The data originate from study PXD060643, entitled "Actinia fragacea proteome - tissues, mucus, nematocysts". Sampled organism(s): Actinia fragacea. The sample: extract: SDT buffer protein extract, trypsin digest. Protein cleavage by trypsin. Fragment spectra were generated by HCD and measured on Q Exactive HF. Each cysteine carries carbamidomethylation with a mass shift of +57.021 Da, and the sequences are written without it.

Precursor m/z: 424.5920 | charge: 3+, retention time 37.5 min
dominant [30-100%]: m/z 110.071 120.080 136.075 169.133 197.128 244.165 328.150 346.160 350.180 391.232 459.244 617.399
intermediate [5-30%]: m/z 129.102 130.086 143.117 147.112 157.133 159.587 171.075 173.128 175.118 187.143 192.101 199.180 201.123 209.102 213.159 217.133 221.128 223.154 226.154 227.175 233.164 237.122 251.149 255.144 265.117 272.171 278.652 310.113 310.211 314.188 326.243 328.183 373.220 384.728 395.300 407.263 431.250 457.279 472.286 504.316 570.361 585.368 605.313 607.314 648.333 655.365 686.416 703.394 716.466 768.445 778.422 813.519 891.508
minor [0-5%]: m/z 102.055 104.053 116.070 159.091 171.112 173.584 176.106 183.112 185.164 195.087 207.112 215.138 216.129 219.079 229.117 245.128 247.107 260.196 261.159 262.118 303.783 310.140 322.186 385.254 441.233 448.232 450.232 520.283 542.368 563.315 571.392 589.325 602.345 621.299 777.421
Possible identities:
* HAHIPVIIFPK: 0.99
Monoisotopic mass: 1270.7550 Da
Error: -0.7 ppm
Protein: Uncharacterized protein LOC116306811 (LOC116306811, A0A6P8J433)
Location: 143-153
Residues the ladder does not order: H1-A2
Fragment assignments:
- b3-H2O, 328.150
- y2, 244.165
- immonium F, 120.080
- PV-CO internal, 169.133
- b3, 346.160
- b4, 459.244
- immonium H, 110.071
- PV internal, 197.128
- y3, 391.232
- y5, 617.399
- b2, 209.102
- y1, 147.112
- y1-H2O, 129.102
- IPV internal, 310.211
- b5 2+, 278.652
- y2-H2O, 226.154
- y1-NH3, 130.086
- a4, 431.250
- y4, 504.316
- y6, 716.466
- HI internal, 251.149
- y7 2+, 407.263
- HI-CO internal, 223.154
- y7, 813.519
- b6 2+, 328.183
- y3-H2O, 373.220
- II internal, 227.175
- b6, 655.365
- VI internal, 213.159
- II-CO internal, 199.180
- IF-CO internal, 233.164
- PVIIF internal, 570.361
- b7 2+, 384.728
- b7, 768.445
- FP-CO internal, 217.133
- VII internal, 326.243
- b3 2+, 173.584
- VI-CO internal, 185.164
- b4-H2O, 441.233
- AHI internal, 322.186
- IF internal, 261.159
- FP internal, 245.128